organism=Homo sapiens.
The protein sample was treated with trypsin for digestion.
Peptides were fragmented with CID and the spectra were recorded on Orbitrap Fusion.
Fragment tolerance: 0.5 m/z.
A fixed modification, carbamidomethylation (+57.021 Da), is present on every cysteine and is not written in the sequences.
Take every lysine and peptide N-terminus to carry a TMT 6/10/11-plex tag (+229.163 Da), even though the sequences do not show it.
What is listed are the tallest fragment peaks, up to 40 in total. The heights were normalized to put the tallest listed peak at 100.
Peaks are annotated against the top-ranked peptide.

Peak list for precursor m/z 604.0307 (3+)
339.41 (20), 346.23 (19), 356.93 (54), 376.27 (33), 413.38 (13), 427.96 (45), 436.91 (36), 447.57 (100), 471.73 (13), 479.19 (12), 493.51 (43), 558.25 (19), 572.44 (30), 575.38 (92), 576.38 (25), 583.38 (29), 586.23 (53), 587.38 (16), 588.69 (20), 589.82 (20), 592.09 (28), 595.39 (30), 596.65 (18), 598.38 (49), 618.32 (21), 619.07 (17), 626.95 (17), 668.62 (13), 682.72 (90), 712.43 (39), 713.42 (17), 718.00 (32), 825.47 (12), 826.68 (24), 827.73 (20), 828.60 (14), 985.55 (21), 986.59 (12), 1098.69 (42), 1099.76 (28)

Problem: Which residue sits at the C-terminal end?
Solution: Lysine (K)

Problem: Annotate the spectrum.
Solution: 376.27 = y_1 +K | 575.38 = y_3 +QA | 712.43 = y_4 +H | 356.93 = y_4(2+) | 825.47 = y_5 +I | 413.38 = y_5(2+) | 436.91 = b_5(2+) | 985.55 = b_6 +L | 493.51 = b_6(2+) | 1098.69 = b_7 +I | 618.32 = b_8(2+) +H | 682.72 = b_9(2+) +Q | 718.00 = b_10(2+) +A | 479.19 = b_10(3+) | 427.96 = b_5-H2O(2+) | 598.38 = parent-H2O(3+) | 576.38 = y_3 13C | 713.42 = y_4 13C | 986.59 = b_6 13C | 1099.76 = b_7 13C

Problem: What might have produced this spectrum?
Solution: HQITYLIHQAK
Certainty: secure

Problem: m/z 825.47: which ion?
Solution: Identity of m/z 825.47: y_5 - the last 5 residues (IHQAK), charge 1+.